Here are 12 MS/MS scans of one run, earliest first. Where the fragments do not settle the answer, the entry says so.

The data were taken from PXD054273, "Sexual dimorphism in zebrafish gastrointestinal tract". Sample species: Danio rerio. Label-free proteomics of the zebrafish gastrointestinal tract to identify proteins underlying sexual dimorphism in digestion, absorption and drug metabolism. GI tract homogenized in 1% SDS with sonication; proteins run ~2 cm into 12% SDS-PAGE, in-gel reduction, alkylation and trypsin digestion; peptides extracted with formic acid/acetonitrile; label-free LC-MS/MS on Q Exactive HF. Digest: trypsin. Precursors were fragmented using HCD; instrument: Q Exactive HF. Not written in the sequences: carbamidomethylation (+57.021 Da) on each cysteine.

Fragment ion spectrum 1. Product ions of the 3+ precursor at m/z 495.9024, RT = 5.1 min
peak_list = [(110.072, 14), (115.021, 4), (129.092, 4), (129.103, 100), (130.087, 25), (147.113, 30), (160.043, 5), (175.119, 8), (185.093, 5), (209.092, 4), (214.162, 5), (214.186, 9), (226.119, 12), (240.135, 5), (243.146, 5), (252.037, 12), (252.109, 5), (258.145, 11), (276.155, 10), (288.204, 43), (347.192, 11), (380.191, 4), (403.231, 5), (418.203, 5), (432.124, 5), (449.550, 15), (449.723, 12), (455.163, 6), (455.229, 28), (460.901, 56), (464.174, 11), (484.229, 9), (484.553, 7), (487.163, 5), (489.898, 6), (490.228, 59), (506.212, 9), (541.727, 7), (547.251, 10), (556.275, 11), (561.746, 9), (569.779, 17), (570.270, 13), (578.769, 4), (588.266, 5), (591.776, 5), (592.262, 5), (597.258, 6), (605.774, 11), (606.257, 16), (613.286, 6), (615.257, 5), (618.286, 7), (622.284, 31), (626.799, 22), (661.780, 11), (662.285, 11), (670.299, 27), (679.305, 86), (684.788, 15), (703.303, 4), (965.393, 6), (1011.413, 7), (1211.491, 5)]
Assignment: KNSEEEREHAEK [near certain]
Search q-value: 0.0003
Neutral mass: 1484.685 Da
Marked peaks: 147.113 y1, 276.155 y2, 347.192 y3, 613.286 y5, 449.723 y7^2, 578.769 y9^2, 622.284 y10^2, 679.305 y11^2, 243.146 b2, 588.266 b5, 605.774 b10^2, 670.299 b11^2, 129.103 y1-H2O, 130.087 y1-NH3, 258.145 y2-H2O, 226.119 b2-NH3, 561.746 b9-NH3^2, 597.258 b10-NH3^2, 661.780 b11-NH3^2, 489.898 p-H2O^3, 490.228 p-NH3^3, 110.072 H immonium, 662.285 b11-NH3^2 M+1

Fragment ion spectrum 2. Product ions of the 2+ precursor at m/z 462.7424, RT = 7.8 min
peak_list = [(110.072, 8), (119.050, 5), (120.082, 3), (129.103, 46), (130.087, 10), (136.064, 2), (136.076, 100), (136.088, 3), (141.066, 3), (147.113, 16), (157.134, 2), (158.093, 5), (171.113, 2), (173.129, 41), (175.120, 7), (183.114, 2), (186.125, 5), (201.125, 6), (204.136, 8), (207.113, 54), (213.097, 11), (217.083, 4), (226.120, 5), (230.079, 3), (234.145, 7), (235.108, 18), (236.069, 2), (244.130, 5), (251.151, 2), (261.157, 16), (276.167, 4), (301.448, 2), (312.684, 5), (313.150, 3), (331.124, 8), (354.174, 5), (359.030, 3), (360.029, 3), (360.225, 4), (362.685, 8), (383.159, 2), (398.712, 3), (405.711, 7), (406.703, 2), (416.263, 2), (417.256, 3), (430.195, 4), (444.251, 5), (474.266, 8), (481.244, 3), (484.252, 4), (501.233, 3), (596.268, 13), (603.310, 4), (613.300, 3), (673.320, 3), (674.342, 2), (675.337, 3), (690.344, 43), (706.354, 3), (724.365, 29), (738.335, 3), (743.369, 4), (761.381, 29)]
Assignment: SIKDNYGK [near certain]
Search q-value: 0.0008
Species: Danio rerio
Neutral mass: 923.470 Da
Marked peaks: 147.113 y1, 204.136 y2, 481.244 y4, 596.268 y5, 724.365 y6, 362.685 y6^2, 201.125 b2, 444.251 b4, 129.103 y1-H2O, 130.087 y1-NH3, 186.125 y2-H2O, 706.354 y6-H2O, 354.174 y6-NH3^2, 183.114 b2-H2O, 173.129 a2, 136.076 Y immonium

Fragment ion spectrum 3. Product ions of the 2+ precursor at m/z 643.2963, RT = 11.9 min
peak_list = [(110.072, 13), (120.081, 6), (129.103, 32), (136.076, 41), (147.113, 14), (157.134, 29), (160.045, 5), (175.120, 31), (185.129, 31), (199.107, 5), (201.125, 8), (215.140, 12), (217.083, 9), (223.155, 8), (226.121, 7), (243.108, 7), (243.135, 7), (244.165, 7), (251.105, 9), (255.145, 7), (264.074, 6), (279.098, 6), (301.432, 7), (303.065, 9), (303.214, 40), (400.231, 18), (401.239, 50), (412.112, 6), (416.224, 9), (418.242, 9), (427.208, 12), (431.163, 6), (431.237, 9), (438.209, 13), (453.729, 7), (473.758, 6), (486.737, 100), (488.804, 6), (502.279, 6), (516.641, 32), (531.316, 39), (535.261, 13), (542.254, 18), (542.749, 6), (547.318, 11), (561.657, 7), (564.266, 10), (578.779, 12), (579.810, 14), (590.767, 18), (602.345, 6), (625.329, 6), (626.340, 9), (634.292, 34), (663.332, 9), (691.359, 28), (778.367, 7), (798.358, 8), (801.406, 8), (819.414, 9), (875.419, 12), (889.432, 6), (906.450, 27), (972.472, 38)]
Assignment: ESYSQCIDKR [near certain]
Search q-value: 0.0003
Species: Danio rerio
Neutral mass: 1284.578 Da
Marked peaks: 175.120 y1, 303.214 y2, 418.242 y3, 691.359 y5, 819.414 y6, 906.450 y7, 453.729 y7^2, 535.261 y8^2, 578.779 y9^2, 217.083 b2, 400.231 y3-H2O, 801.406 y6-H2O, 889.432 y7-NH3, 634.292 p-H2O^2, 136.076 Y immonium
Likely also present: ALEPPDVHHDR [z=2] - 185.129 b2, 427.208 y3, 564.266 y4, 663.332 y5, 778.367 y6, 875.419 y7, 972.472 y8

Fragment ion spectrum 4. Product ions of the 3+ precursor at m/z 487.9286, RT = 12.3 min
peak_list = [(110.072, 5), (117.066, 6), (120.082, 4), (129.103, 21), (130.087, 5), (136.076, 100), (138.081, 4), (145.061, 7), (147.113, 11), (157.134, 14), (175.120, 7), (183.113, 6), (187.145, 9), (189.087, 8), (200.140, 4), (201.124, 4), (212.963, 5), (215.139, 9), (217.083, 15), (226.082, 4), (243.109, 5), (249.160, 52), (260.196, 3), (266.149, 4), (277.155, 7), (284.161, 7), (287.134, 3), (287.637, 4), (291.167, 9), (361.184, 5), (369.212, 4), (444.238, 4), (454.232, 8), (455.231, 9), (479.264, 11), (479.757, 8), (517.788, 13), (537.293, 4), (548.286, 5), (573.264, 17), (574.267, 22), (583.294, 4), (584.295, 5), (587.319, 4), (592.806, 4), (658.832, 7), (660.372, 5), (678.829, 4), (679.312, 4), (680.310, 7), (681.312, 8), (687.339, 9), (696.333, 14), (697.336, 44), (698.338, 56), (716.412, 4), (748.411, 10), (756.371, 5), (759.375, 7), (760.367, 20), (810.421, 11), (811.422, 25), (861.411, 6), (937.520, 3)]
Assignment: AIENPPHTTTGPVK [very likely]
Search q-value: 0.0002
Species: Danio rerio
Neutral mass: 1460.764 Da
Marked peaks: 147.113 y1, 937.520 y9, 517.788 y10^2, 759.375 b7, 129.103 y1-H2O, 130.087 y1-NH3, 157.134 a2, 110.072 H immonium

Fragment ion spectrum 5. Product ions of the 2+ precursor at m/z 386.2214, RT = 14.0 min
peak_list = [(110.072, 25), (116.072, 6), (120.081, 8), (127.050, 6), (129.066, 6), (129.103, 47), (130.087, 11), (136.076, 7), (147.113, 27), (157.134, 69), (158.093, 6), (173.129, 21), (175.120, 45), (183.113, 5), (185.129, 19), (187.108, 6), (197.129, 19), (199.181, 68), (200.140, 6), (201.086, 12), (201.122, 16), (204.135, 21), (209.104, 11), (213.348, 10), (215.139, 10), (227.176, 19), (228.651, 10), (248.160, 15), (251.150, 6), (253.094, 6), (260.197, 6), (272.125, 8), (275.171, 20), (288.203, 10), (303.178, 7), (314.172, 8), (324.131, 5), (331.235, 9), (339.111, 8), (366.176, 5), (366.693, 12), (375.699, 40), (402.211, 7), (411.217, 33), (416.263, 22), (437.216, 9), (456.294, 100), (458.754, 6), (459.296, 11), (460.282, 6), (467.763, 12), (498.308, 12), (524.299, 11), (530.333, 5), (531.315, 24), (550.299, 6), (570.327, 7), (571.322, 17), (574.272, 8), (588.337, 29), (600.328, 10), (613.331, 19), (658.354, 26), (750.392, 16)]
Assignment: LSDPAIR [very likely]
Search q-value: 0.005
Species: Danio rerio
Neutral mass: 770.428 Da
Marked peaks: 175.120 y1, 288.203 y2, 456.294 y4, 228.651 y4^2, 571.322 y5, 658.354 y6, 201.122 b2, 158.093 y1-NH3, 183.113 b2-H2O, 173.129 a2

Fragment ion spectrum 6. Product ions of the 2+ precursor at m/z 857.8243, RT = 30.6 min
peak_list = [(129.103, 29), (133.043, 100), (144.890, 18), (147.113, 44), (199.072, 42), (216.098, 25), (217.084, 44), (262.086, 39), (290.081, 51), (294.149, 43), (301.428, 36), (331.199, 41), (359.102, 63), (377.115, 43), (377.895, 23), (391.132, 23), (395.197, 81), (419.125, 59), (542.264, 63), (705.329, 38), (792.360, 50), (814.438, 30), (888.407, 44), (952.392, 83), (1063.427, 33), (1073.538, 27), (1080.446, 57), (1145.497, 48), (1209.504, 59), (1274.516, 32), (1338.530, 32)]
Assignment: DTCEEQCSYFTM(ox)K [near certain]
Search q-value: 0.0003
Species: Danio rerio
Neutral mass: 1713.634 Da
Marked peaks: 147.113 y1, 294.149 y2, 395.197 y3, 542.264 y4, 705.329 y5, 792.360 y6, 952.392 y7, 1080.446 y8, 1209.504 y9, 1338.530 y10, 217.084 b2, 377.115 b3, 129.103 y1-H2O, 331.199 y3-CH4SO, 1063.427 y8-NH3, 1145.497 y9-CH4SO, 199.072 b2-H2O, 359.102 b3-H2O, 262.086 int. TC, 290.081 int. CE, 419.125 int. CEE, 133.043 C(cam) immonium

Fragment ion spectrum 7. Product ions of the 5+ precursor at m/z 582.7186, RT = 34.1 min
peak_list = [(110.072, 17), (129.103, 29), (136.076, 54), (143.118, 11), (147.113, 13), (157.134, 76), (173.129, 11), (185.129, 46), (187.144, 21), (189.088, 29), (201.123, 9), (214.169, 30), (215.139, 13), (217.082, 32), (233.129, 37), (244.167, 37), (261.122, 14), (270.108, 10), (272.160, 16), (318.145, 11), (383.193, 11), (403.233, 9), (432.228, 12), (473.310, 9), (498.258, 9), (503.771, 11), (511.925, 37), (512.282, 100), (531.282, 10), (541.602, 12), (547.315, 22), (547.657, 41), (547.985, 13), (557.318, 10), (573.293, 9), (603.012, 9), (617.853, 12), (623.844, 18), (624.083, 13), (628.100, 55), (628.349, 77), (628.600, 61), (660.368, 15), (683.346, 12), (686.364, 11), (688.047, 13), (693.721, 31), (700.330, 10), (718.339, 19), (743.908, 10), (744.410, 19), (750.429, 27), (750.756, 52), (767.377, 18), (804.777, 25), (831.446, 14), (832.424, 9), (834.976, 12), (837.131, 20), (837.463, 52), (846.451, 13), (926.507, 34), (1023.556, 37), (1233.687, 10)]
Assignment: LASEPYGITTAHHLGKPLPPNNQTKPK [near certain]
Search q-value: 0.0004
Species: Danio rerio
Neutral mass: 2908.557 Da
Marked peaks: 147.113 y1, 244.167 y2, 473.310 y4, 926.507 y8, 1023.556 y9, 512.282 y9^2, 1233.687 y11, 834.976 y15^2, 693.721 y19^3, 750.429 y21^3, 804.777 y22^3, 837.131 y23^3, 185.129 b2, 272.160 b3, 498.258 b5, 718.339 b7, 129.103 y1-H2O, 503.771 y9-NH3^2, 383.193 b4-H2O, 700.330 b7-H2O, 157.134 a2, 187.144 int. IT-CO, 189.088 int. SE-CO, 215.139 int. IT, 217.082 int. SE, 233.129 int. PY-CO, 261.122 int. PY, 318.145 int. PYG, 683.346 int. PNNQTK, 110.072 H immonium, 136.076 Y immonium, 837.463 y23^3 M+1

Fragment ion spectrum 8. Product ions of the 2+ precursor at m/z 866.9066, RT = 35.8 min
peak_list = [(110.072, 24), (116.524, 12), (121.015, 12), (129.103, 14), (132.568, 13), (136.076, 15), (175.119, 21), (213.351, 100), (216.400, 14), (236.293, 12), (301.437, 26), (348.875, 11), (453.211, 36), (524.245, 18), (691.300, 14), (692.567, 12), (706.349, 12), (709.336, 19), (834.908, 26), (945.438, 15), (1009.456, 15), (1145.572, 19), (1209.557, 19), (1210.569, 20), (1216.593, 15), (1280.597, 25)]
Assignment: DSLHASLSM(ox)TFNTHR [very likely]
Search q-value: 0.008
Species: Danio rerio
Neutral mass: 1731.799 Da
Marked peaks: 175.119 y1, 1009.456 y8, 1209.557 y10, 1280.597 y11, 709.336 y12^2, 453.211 b4, 524.245 b5, 1145.572 y10-CH4SO, 706.349 b7-H2O, 834.908 p-CH4SO^2, 110.072 H immonium, 1210.569 y10 M+1

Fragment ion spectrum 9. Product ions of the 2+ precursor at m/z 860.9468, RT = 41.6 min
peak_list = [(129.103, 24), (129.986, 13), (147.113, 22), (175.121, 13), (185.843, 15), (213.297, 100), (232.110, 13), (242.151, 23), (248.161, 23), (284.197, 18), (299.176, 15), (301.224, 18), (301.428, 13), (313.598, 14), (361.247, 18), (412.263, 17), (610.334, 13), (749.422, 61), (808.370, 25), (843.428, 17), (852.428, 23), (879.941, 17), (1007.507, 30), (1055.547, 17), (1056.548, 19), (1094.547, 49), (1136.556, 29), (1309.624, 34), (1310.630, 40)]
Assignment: LGLQSQSGSNPYQITK [near certain]
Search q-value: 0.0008
Species: Danio rerio
Neutral mass: 1719.879 Da
Marked peaks: 147.113 y1, 248.161 y2, 361.247 y3, 749.422 y6, 1007.507 y9, 1094.547 y10, 284.197 b3, 129.103 y1-H2O, 852.428 p-NH3^2, 242.151 int. LQ

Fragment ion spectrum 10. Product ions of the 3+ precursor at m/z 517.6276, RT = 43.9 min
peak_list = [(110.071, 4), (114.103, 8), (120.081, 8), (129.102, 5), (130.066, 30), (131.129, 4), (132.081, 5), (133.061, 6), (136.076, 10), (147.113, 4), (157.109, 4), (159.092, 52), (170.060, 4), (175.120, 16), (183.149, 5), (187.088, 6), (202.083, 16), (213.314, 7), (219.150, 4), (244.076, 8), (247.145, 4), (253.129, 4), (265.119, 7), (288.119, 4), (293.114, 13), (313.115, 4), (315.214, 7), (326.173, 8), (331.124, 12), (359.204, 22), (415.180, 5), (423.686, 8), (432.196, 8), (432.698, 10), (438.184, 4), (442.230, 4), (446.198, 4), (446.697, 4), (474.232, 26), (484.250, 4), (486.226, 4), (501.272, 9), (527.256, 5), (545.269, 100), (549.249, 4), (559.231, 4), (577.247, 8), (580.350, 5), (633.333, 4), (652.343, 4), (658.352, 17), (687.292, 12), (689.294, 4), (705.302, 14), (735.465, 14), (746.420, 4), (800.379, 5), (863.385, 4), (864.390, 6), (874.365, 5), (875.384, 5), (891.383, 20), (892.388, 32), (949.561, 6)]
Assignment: YEVPIDVPVVHKR [very likely]
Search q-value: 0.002
Species: Danio rerio
Neutral mass: 1549.861 Da
Marked peaks: 175.120 y1, 735.465 y6, 949.561 y8, 580.350 y10^2, 293.114 b2, 157.109 y1-H2O, 265.119 a2, 110.071 H immonium, 136.076 Y immonium

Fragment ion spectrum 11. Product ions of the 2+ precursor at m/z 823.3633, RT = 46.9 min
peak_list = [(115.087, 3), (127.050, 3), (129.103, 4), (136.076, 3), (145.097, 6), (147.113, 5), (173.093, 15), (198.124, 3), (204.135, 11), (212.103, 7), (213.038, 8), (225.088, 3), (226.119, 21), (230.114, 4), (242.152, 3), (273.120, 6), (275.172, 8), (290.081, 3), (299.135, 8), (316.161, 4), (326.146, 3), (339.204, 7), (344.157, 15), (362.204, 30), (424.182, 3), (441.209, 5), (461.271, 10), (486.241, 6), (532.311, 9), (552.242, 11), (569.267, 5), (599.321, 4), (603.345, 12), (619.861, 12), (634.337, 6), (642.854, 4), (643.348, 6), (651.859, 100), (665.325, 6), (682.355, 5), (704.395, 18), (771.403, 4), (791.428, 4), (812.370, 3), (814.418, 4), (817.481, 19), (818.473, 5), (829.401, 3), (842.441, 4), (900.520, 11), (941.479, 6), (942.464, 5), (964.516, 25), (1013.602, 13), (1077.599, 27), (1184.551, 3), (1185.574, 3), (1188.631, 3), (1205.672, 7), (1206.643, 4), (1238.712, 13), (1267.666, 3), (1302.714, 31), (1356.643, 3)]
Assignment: CETAGTDINTSWYK [toss-up]
Neutral mass: 1644.712 Da
Marked peaks: 147.113 y1, 1184.551 y10, 1356.643 y12, 290.081 b2, 129.103 y1-H2O, 136.076 Y immonium
Likely also present: ATGNPQLM(ox)LTAAVSAGK [z=2] - 173.093 b2, 204.135 y2, 230.114 b3, 275.172 y3, 344.157 b4, 362.204 y4, 441.209 b5, 461.271 y5, 532.311 y6, 569.267 b6, 603.345 y7, 682.355 b7, 704.395 y8, 817.481 y9, 964.516 y10, 1077.599 y11, 1302.714 y13

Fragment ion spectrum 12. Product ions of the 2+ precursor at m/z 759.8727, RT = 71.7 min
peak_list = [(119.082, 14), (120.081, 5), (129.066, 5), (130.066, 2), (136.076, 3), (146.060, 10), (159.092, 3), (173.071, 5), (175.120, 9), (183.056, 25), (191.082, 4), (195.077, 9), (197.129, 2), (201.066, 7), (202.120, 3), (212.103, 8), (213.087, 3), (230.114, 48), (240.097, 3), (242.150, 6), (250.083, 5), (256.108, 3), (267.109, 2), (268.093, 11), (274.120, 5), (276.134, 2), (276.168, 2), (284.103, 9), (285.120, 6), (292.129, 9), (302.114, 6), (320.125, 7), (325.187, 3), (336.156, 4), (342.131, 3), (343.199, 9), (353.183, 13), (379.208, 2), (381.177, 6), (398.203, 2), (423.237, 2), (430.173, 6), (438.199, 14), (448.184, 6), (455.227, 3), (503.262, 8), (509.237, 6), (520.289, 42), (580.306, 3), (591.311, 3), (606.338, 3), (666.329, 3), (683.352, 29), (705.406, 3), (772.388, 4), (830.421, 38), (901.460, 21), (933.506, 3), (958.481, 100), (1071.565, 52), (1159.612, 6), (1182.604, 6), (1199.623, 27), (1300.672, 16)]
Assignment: ETEPEDLVNIFGR [very likely]
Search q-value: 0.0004
Species: Danio rerio
Neutral mass: 1517.731 Da
Marked peaks: 175.120 y1, 379.208 y3, 606.338 y5, 705.406 y6, 933.506 y8, 1159.612 y10, 580.306 y10^2, 213.087 b2-H2O, 342.131 b3-H2O, 120.081 F immonium